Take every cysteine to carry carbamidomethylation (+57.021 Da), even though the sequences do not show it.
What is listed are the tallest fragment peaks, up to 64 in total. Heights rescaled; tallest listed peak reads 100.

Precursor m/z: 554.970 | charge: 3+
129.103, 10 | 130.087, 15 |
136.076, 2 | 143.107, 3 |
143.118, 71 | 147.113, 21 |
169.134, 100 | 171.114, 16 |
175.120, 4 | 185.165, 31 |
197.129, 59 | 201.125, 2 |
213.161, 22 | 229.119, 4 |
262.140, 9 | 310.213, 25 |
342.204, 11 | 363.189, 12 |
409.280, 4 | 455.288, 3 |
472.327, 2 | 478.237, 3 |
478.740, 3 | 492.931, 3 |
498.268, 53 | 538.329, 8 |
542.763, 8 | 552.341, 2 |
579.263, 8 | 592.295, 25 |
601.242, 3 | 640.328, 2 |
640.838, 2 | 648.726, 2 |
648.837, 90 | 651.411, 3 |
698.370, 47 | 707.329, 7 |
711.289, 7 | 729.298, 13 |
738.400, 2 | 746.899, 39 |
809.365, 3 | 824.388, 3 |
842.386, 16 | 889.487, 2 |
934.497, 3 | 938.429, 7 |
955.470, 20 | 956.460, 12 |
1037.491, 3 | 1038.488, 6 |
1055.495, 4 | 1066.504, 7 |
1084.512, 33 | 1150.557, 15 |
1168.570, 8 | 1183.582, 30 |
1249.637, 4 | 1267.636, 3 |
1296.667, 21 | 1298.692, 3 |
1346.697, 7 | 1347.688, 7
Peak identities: y1-H2O 129.103, y1-NH3 130.087, a2 143.118, y1 147.113, PV-CO internal 169.134, b2 171.114, VL-CO internal 185.165, PV internal 197.129, VE-CO internal 201.125, VL internal 213.161, VE internal 229.119, y2 262.140, LPV internal 310.213, LVE internal 342.204, y3 363.189, PVLV internal 409.280, LVEL internal 455.288, y8^2+ 478.237, y8^2+ isotope 478.740, y13^3+ 498.268, y9^2+ 542.763, y10^2+ 592.295, y5 601.242, y11-NH3^2+ 640.328, y11^2+ 648.837, PVLVEL internal 651.411, y12^2+ 698.370, y6-H2O 711.289, y6 729.298, y13^2+ 746.899, y7-H2O 824.388, y7 842.386, y8 955.470, y9-H2O 1066.504, y9 1084.512, y10 1183.582, y11 1296.667
Proposed sequence: GLPVLVELLQSETDK and a sodium ion in place of a proton (+21.982 Da), position not fixed by the fragments (confidence 90%)
Neutral mass: 1661.888 Da

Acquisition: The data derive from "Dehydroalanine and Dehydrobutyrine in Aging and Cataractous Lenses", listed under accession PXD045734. Species: Homo sapiens. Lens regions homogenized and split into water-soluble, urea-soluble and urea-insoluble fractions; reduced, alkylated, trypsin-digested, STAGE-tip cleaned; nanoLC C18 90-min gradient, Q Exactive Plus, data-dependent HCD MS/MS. The sample: material: lens fiber cells; extract: urea-insoluble fraction. Proteolysis: trypsin. Fragmentation method: HCD.